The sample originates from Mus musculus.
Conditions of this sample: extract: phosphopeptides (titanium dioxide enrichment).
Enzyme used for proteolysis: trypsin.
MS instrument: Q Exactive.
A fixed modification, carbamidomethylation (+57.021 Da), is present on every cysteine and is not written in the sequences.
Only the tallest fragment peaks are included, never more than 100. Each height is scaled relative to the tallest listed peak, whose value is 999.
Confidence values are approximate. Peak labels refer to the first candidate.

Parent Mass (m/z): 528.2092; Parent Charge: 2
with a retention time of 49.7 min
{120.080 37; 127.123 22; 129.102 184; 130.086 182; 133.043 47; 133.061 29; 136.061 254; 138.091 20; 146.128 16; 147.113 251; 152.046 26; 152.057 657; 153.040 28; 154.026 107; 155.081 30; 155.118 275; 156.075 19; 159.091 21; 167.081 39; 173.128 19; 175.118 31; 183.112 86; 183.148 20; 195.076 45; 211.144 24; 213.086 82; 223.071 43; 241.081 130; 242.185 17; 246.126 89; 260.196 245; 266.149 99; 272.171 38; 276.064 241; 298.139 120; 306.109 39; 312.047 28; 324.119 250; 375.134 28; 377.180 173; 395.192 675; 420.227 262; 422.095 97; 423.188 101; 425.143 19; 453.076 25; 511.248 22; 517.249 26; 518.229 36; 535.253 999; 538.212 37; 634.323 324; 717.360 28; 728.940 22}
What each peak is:
- y1-18, 129.10
- y1-17, 130.09
- C(cam) immonium, 133.04
- y1, 147.11
- a2, 213.09
- b2-18, 223.07
- b2, 241.08
- y2-18, 242.19
- y2, 260.20
- int. DC, 276.06
- b3-98, 324.12
- int. VDC, 375.13
- y3, 420.23
- b3, 422.10
- b4-98, 423.19
- y4-17, 518.23
- y4, 535.25
- b5-98, 538.21
- y5, 634.32
- y6-98, 717.36
Peptide call: (pyro)-QET(ph)VDCLK
Confidence: 99%
Molecular formula: C40H67N10O19PS; Mass error: -0.4 ppm; Neutral mass: 1054.404 Da